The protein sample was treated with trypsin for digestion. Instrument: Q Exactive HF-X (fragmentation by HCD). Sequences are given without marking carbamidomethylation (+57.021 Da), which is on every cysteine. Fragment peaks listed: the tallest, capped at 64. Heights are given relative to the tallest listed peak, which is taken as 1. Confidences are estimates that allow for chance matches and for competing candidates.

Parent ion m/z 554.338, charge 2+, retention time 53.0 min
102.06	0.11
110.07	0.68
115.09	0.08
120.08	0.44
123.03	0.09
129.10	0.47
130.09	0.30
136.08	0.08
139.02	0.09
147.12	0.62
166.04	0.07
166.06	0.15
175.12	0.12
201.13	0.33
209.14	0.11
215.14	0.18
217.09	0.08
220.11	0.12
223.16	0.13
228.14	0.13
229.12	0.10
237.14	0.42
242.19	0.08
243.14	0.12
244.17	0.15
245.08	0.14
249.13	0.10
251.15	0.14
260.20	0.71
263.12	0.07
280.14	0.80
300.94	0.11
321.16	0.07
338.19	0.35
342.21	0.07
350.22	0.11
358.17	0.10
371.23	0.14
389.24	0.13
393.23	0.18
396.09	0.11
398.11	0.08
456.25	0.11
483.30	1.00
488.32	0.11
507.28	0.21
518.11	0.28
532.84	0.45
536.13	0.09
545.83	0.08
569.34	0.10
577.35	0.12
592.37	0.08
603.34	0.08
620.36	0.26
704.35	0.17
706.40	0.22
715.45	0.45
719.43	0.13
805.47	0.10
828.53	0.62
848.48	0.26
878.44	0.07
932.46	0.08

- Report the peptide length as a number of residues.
  9 residues in total.

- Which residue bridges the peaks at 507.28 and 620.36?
  The step is 113.08; leucine or isoleucine (L/I) has residue mass 113.08 and matches it.

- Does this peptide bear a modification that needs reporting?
  Yes, this peptide has carbamylation on the N-terminus.

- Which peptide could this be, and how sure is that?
  (+43.01)-VHINIVEIK
P(correct): 90%
Not ruled out: none in contention

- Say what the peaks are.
  102.06 (imm E), 110.07 (imm H), 115.09 (a(1)), 129.10 (y(1)-H2O), 130.09 (y(1)-NH3), 147.12 (y(1)), 201.13 (internal-VE-CO), 215.14 (internal-EI-CO), 223.16 (internal-HI-CO), 228.14 (internal-IN), 229.12 (internal-VE), 242.19 (y(2)-H2O), 243.14 (internal-EI), 251.15 (internal-HI), 260.20 (y(2)), 280.14 (b(2)), 342.21 (internal-IVE), 371.23 (y(3)-H2O), 389.24 (y(3)), 393.23 (b(3)), 456.25 (internal-NIVE), 483.30 (y(8)^2), 488.32 (y(4)), 507.28 (b(4)), 545.83 (precursor-NH3^2), 592.37 (a(5)), 620.36 (b(5)), 715.45 (y(6)), 719.43 (b(6)), 828.53 (y(7)), 848.48 (b(7))